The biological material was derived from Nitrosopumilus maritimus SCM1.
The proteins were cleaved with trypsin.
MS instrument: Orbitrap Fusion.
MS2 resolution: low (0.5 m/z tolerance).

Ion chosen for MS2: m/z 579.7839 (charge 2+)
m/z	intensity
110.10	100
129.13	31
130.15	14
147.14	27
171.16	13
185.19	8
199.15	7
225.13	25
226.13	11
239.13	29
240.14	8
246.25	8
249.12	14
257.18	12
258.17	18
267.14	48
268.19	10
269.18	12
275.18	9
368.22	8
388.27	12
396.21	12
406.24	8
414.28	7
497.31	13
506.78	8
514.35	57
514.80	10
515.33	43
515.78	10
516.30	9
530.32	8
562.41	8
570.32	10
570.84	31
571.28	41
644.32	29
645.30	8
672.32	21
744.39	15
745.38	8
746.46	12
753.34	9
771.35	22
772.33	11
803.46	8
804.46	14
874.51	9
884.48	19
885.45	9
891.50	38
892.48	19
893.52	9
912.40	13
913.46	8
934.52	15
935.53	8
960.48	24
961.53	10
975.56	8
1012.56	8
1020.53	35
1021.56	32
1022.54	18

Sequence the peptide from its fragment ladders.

The precursor is at m/z 579.7839, its charge is 2+, and its neutral mass is 1157.553 Da.

From a start of water plus a proton (19.018), the y ions read from the C-terminal end:
y1 147.14: +128.12 = K/Q
y2 275.18: +128.04 = K/Q
y3 388.27: +113.09 = L/I
y? 803.46: +415.19 = residues not identified by this step
y? 934.52: +131.06 = M
y? 1021.56: +87.04 = S
Delta (MH+ - last y): 137.00 = H

b series, read from the N-terminus, beginning at a proton (1.007):
b2 225.13: +224.12 = a mass that would fit H + S
b? 672.32: +447.19 = residues not identified by this step
b? 771.35: +99.03 = V
b? 884.48: +113.13 = L/I
b? 1012.56: +128.08 = K/Q
Delta mass, final b ion to full peptide (MH+ minus water): 127.99 = K/Q

From b 672.32, y 803.46 and the neutral mass: 316.21 = a mass that would fit C(+57.02) + R

These singly charged ions give only part of the sequence: HSM[gap 316.21]VL(K/Q)(K/Q). Read L as L or I.

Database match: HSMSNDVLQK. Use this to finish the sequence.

SND accounts for the 316.21 gap (calc. 316.102).
Whole peptide: calculated 1157.550 Da, measured 1157.553.

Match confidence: 99%
Marked peaks: 129.13 y1-H2O, 147.14 y1, 225.13 b2, 257.18 y2-H2O, 258.17 y2-NH3, 275.18 y2, 388.27 y3, 506.78 b9++, 570.84 precursor-H2O++, 644.32 a6, 672.32 b6, 753.34 b7-H2O, 771.35 b7, 772.33 b7 iso1, 803.46 y7, 884.48 b8, 885.45 b8 iso1, 934.52 y8, 935.53 y8 iso1, 1012.56 b9, 1021.56 y9, 1022.54 y9 iso1